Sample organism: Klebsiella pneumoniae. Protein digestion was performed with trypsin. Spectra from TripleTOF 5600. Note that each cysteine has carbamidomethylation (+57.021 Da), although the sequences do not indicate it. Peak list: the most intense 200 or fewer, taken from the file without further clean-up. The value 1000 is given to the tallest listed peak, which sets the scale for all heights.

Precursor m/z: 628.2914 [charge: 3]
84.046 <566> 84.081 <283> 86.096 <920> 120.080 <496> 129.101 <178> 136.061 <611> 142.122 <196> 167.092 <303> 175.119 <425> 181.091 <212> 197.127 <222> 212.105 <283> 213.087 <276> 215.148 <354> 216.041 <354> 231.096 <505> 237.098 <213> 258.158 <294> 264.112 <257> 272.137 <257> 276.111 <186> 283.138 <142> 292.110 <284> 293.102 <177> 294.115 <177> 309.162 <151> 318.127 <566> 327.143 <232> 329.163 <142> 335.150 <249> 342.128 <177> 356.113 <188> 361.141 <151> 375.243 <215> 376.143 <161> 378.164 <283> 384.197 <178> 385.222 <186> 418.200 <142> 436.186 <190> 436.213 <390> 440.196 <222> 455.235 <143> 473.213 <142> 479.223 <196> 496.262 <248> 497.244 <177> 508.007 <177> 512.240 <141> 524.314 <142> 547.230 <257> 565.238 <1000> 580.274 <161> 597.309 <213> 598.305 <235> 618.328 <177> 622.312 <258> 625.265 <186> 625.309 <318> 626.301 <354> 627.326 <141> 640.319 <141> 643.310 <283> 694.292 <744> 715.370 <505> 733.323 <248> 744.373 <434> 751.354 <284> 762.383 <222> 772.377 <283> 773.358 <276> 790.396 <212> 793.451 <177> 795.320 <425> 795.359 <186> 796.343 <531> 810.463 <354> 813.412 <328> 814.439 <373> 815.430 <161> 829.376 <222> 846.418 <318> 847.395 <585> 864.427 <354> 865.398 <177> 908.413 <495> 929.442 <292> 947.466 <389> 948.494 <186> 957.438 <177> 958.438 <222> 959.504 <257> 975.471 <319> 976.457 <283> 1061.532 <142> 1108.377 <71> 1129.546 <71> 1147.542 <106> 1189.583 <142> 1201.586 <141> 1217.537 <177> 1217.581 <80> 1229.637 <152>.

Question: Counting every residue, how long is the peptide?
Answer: 15 residues.

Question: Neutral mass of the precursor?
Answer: Neutral mass = 3 × (m/z − 1.00728) = 1881.852 Da.

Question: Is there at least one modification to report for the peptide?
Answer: Negative.

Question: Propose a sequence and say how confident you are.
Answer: {"ELDREFGQLTEETCR": 0.99}

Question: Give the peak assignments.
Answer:
| m/z | ion |
|---|---|
| 84.05 | immonium E-H2O |
| 86.10 | immonium L/I |
| 120.08 | immonium F |
| 175.12 | y1 |
| 318.13 | y2-NH3 |
| 335.15 | y2 |
| 385.22 | int LDR |
| 479.22 | b8-H2O(2+) |
| 496.26 | b4-H2O |
| 497.24 | b4-NH3 |
| 547.23 | y4-H2O |
| 565.24 | y4 |
| 643.31 | b5 |
| 694.29 | y5 |
| 772.38 | b6-H2O |
| 773.36 | b6-NH3 |
| 795.32 | y6 |
| 829.38 | b7-H2O |
| 847.40 | b7 |
| 908.41 | y7 |
| 957.44 | b8-H2O |
| 958.44 | b8-NH3 |
| 975.47 | b8 |
| 1189.58 | b10 |